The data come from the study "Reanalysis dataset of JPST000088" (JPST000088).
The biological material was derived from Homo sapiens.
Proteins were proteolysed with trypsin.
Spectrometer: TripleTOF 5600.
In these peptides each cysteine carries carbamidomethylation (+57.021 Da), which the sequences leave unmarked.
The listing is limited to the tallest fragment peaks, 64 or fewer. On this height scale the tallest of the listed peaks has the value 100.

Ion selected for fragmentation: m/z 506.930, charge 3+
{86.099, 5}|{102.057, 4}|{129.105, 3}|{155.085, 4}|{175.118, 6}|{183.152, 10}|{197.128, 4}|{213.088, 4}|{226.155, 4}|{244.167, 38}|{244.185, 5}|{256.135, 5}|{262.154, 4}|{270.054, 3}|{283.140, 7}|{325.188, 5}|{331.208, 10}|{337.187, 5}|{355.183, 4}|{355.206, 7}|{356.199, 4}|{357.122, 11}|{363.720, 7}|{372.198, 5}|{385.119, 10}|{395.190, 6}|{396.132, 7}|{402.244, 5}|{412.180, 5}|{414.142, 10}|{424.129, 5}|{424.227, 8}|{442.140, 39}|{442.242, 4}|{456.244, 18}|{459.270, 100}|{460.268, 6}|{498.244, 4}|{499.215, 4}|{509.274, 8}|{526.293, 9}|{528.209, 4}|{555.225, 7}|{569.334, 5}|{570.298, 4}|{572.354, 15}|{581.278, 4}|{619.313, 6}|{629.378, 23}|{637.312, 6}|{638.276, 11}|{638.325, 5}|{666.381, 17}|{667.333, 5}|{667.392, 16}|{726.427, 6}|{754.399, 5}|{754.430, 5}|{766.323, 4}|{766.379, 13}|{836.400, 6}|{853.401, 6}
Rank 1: VPSAPGQESPIPDPK - very high
PTMs: none | Elemental formula: C67H107N17O23 | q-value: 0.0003 | Measured neutral mass: 1517.768 Da | Residues the ladder does not order: V1-P2, S3-G6, Q7-E8, P12-D13, P14-K15
What each peak is:
- 86.099: imm(L/I)
- 197.128: b2
- 226.155: y2-H2O
- 244.167: y2
- 283.140: PGQ internal
- 325.188: y6-NH3++
- 337.187: b4-H2O
- 456.244: y4
- 499.215: PGQES internal
- 509.274: b6
- 569.334: y5
- 619.313: b7-H2O
- 666.381: y6
- 766.379: b8
- 853.401: b9